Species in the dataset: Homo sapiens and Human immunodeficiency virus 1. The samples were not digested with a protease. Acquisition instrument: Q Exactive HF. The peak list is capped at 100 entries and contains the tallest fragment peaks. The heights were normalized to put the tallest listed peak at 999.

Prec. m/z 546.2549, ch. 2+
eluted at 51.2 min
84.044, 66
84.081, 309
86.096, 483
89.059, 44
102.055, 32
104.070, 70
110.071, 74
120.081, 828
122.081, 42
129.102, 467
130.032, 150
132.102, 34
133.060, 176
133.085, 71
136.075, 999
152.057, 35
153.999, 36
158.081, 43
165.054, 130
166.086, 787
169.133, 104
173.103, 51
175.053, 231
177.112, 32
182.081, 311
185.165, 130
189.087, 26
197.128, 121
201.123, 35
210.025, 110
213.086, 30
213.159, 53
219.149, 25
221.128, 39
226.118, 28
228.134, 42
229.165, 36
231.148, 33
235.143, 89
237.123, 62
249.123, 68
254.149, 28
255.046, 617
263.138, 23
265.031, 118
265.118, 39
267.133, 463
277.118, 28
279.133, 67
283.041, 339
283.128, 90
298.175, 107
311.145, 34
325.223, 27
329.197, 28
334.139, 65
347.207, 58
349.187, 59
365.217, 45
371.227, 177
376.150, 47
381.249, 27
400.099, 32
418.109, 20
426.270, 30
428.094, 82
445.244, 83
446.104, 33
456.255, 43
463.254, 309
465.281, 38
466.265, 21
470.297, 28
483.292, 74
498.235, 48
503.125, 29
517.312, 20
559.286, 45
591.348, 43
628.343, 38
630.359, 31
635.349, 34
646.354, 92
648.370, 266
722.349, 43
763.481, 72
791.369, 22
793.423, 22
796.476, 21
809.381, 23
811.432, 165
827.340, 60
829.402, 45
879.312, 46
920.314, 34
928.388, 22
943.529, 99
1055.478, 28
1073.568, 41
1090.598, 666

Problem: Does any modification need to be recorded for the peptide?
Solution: No modification to report.

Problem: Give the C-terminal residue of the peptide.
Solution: Y (tyrosine).

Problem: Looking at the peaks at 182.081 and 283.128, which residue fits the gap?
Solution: For a gap of 101.047, the match is threonine (T), with residue mass 101.048.

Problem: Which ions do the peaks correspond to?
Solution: 182.081 -> y1; 283.128 -> y2; 347.207 -> b3; 559.286 -> b5; 722.349 -> b6; 809.381 -> b7; 265.118 -> y2-18; 329.197 -> b3-18; 791.369 -> b7-18; 376.150 -> internal-PDY; 84.081 -> K-17 immonium; 120.081 -> F immonium; 136.075 -> Y immonium

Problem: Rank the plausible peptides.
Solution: KAFPDYSTY (confidence 0.99)

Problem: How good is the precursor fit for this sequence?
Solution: The m/z calculates to 546.2558, so the error is -1.7 ppm.

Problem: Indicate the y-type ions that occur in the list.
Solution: y1 and y2.

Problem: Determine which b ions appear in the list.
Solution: b3, b5, b6 and b7.